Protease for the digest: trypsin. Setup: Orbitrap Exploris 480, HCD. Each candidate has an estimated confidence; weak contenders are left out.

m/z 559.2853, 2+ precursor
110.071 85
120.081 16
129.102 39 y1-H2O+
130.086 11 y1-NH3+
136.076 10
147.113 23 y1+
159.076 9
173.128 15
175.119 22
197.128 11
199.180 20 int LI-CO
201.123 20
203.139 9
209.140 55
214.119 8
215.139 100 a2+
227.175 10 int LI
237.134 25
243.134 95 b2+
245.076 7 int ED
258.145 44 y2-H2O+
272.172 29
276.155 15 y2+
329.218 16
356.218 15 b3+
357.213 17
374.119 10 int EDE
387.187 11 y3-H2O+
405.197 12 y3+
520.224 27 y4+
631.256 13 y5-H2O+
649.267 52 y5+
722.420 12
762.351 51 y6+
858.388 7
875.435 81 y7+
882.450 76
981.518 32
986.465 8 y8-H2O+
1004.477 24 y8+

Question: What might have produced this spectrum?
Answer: LELIEDEEK
Reliability: 0.99
Competing matches: none close

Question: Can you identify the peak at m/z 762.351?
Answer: Peak at m/z 762.351, assigned y6+: the last 6 residues (IEDEEK), charge 1+.